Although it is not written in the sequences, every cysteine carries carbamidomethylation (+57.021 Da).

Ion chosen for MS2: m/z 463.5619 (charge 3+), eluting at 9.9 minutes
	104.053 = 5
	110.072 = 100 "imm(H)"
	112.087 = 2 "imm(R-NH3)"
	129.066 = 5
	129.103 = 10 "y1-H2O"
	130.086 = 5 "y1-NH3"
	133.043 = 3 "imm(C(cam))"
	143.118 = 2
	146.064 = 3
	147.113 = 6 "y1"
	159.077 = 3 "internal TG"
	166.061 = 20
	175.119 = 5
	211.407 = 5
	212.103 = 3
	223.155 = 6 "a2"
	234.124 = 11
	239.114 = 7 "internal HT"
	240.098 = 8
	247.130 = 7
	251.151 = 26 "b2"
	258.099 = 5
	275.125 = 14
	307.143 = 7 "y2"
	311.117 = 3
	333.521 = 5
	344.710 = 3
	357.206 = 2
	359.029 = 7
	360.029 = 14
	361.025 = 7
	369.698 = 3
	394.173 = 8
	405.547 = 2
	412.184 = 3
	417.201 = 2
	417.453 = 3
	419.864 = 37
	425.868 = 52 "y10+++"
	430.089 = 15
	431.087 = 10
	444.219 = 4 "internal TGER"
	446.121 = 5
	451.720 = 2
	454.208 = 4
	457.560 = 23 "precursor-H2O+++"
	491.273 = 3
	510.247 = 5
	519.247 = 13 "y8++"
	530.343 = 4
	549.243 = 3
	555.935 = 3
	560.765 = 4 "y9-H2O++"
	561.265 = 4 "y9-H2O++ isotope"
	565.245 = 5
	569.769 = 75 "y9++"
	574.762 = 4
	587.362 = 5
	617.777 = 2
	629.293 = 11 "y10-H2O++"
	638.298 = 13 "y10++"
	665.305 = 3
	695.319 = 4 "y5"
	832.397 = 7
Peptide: IHTGERPYQCK
Assignment confidence: confident, 99%
Other possibilities: none
Monoisotopic mass: 1387.6667 Da | Mass error: -2.0 ppm | Explained intensity: 58% | Cleavages seen: 6 of 10 | Neutral mass: 1387.664 Da | Order not shown by the fragments: G4-R6, P7-Q9

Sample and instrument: Origin (species): Homo sapiens. Conditions of this sample: strain: U2OS; material: cells; method: Q Exactive HF; fraction: F3. The sample was digested using trypsin. Tandem mass spectra were obtained by HCD.